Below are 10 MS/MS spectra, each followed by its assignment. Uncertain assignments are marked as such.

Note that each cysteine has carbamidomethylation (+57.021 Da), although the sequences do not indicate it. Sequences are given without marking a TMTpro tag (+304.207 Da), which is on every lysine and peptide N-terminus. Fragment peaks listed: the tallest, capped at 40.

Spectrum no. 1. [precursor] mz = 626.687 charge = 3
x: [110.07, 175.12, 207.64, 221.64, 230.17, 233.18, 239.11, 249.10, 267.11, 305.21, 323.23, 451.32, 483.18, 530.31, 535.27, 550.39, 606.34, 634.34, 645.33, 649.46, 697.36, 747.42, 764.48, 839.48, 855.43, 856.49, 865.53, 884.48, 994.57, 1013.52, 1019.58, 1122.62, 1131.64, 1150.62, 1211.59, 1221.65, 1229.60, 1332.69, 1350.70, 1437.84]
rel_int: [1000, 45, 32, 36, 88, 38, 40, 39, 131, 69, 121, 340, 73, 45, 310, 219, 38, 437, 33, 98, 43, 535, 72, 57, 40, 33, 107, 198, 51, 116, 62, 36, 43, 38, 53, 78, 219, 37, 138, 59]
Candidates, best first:
* DDVIHETDVVK - firm
Annotated peaks:
110.07  immonium H
239.11  int. HE-CO
249.10  int. HE-H2O
267.11  int. HE
305.21  whole tag
451.32  y1
483.18  int. HETD
535.27  b2
550.39  y2
606.34  a3
634.34  b3
649.46  y3
747.42  b4
764.48  y4
856.49  a5
865.53  y5
884.48  b5
994.57  y6
1013.52  b6
1131.64  y7
1211.59  b8-H2O
1229.60  b8

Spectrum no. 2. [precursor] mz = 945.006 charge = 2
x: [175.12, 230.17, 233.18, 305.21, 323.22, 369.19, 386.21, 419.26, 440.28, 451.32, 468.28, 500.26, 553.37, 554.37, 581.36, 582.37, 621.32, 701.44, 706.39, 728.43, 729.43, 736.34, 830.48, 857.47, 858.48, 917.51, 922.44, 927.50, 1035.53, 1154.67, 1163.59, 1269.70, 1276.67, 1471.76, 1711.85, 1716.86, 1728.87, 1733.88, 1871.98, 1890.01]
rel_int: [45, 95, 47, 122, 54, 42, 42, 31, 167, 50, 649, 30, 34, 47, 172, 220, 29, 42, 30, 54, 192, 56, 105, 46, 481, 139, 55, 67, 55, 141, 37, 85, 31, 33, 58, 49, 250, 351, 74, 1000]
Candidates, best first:
* NSDDSVIQLLNPNR - good
Annotated peaks:
175.12  y1
305.21  whole tag
369.19  y3-NH3
386.21  y3
419.26  b1
500.26  y4
621.32  b3
736.34  b4
922.44  b6
1035.53  b7
1163.59  b8
1276.67  b9

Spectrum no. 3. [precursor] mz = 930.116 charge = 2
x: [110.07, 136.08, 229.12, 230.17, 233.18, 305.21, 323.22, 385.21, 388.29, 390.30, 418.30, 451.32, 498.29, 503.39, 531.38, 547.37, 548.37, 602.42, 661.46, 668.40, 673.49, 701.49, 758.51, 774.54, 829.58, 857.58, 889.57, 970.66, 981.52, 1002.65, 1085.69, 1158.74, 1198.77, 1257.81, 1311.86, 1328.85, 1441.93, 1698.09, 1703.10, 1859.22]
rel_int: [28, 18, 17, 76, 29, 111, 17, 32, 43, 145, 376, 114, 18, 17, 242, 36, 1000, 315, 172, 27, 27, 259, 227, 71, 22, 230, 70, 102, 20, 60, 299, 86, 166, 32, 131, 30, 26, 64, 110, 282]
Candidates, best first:
* IIAVGVIDILPK - firm
Annotated peaks:
229.12  int. ID
305.21  whole tag
385.21  int. GVID
390.30  a1
418.30  b1
451.32  y1
503.39  a2
531.38  b2
548.37  y2
602.42  b3
661.46  y3
673.49  a4
701.49  b4
758.51  b5
774.54  y4
829.58  a6
857.58  b6
889.57  y5
970.66  b7
1002.65  y6
1085.69  b8
1158.74  y8
1198.77  b9
1257.81  y9
1311.86  b10
1328.85  y10
1441.93  y11
1859.22  precursor

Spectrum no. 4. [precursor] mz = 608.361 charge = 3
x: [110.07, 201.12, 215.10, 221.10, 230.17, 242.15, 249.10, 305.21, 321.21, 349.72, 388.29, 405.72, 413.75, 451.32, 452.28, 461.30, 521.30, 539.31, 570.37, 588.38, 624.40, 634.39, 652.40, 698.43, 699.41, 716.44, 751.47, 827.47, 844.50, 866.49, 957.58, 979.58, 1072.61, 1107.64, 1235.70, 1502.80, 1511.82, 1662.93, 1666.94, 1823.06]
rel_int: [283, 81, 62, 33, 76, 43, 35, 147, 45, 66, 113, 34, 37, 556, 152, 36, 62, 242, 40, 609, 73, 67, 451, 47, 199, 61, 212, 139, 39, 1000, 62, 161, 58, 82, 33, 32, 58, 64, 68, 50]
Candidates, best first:
* FSLVDIQQHK - firm
Annotated peaks:
110.07  immonium H
201.12  int. SL
215.10  int. VD
242.15  int. IQ
305.21  whole tag
451.32  y1
452.28  b1
521.30  b2-H2O
539.31  b2
570.37  y2-H2O
588.38  y2
624.40  a3
634.39  b3-H2O
652.40  b3
698.43  y3-H2O
699.41  y3-NH3
716.44  y3
751.47  b4
827.47  y4-NH3
844.50  y4
866.49  b5
957.58  y5
979.58  b6
1072.61  y6
1107.64  b7
1235.70  b8
1823.06  precursor

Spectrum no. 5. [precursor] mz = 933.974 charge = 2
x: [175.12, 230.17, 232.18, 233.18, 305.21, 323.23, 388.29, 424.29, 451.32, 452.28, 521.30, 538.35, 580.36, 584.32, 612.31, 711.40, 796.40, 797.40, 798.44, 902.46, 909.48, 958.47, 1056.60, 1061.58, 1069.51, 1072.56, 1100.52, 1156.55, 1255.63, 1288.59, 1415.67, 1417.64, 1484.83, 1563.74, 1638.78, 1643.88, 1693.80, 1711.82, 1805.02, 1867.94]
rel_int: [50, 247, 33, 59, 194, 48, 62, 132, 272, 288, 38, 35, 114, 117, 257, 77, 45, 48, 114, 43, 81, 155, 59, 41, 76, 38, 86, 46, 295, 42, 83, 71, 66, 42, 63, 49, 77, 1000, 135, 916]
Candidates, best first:
* FCPSLCSMEK - firm
Annotated peaks:
305.21  whole tag
424.29  a1
451.32  y1
452.28  b1
580.36  y2
584.32  a2
612.31  b2
711.40  y3
796.40  b4
798.44  y4
909.48  b5
958.47  y5
1069.51  b6
1156.55  b7
1255.63  y8
1415.67  y9

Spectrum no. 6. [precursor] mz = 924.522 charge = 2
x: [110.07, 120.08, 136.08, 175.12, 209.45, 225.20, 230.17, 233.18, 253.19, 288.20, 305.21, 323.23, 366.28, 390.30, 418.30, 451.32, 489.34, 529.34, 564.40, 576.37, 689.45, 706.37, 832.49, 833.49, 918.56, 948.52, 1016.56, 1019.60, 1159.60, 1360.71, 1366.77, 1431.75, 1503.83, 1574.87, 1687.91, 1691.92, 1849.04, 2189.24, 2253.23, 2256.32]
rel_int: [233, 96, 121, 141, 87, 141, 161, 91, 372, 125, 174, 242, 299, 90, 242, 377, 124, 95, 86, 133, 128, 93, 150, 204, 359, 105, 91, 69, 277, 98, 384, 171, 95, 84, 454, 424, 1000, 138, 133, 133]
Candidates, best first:
* LASLPDDIGSLSSLR - firm
Annotated peaks:
175.12  y1
288.20  y2
305.21  whole tag
390.30  a1
418.30  b1
489.34  b2
576.37  b3
689.45  b4
832.49  y8
1016.56  b7
1159.60  y11

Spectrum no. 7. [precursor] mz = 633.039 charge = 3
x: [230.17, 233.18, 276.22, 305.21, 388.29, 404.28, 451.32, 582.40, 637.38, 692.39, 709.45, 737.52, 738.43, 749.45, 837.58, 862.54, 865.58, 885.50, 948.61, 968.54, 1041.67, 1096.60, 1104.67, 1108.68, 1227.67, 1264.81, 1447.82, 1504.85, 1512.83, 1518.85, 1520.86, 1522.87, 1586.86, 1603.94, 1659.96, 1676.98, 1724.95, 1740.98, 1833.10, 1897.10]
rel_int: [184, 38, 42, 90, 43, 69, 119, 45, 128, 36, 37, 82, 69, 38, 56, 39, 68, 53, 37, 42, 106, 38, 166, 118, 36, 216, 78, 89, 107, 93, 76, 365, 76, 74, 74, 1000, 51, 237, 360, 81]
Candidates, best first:
* KQM(ox)FTGEK - good
Annotated peaks:
305.21  whole tag
451.32  y1
637.38  y3
737.52  b1
738.43  y4
837.58  a2
865.58  b2
885.50  y5
948.61  b3-CH4SO
968.54  y6-CH4SO
1096.60  y7-CH4SO
1897.10  precursor

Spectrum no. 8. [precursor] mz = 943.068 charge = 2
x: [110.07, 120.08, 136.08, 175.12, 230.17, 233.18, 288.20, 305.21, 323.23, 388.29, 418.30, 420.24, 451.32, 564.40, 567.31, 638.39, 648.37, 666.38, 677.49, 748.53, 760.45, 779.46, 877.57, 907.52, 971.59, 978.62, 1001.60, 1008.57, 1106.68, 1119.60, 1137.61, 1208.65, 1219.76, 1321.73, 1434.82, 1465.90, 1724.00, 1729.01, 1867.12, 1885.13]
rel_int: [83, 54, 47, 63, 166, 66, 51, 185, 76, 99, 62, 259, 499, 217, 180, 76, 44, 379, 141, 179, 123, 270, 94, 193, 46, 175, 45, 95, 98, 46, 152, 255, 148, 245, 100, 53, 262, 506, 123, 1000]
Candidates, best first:
* DFVLQTEALLK - firm
Annotated peaks:
120.08  immonium F
305.21  whole tag
420.24  b1
451.32  y1
564.40  y2
567.31  b2
638.39  a3
648.37  b3-H2O
666.38  b3
677.49  y3
748.53  y4
779.46  b4
877.57  y5
907.52  b5
978.62  y6
1008.57  b6
1106.68  y7
1119.60  b7-H2O
1137.61  b7
1208.65  b8
1219.76  y8
1321.73  b9
1434.82  b10
1465.90  y10
1885.13  precursor

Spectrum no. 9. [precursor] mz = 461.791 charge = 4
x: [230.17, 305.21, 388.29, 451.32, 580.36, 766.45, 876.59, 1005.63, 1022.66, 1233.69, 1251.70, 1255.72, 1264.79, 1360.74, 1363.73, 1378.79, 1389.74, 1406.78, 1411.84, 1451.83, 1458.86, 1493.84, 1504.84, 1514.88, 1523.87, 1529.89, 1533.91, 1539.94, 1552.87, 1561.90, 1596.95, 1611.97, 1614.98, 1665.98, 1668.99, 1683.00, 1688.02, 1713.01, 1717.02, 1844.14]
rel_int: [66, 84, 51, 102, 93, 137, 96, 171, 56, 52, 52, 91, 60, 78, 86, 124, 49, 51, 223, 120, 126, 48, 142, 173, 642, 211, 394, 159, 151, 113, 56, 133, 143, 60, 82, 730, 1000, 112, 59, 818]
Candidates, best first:
* RKELEEK - fair
* RKEEIEK - speculative
The fragments do not clearly separate these candidates.
Annotated peaks for the leading candidate:
305.21  whole tag
451.32  y1
580.36  y2
876.59  b2-NH3
1005.63  b3-NH3
1022.66  b3
1264.79  b5
1844.14  precursor

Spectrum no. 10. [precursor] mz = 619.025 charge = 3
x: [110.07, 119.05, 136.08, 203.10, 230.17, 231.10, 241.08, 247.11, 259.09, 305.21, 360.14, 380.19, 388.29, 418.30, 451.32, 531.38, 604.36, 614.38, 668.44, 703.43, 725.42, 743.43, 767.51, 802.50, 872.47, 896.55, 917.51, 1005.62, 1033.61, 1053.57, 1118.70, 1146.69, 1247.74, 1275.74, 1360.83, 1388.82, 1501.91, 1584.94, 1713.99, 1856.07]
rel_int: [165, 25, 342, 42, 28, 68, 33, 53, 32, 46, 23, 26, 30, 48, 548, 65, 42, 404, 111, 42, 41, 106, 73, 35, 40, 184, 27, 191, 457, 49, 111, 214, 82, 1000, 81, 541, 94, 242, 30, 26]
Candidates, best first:
* GELVVHELDLASLR - tentative
* TDRSLGQRGEK - speculative
The fragments do not clearly separate these candidates.
Annotated peaks for the leading candidate:
110.07  immonium H
305.21  whole tag
604.36  b3
703.43  b4
802.50  b5
1053.57  y9

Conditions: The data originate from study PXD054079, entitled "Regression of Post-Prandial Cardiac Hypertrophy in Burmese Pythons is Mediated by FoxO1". The material is from Python bivittatus. Enzyme used for proteolysis: trypsin. MS used: Q Exactive HF-X. Fragment peaks have been charge-reduced to 1+ wherever their charge could be determined.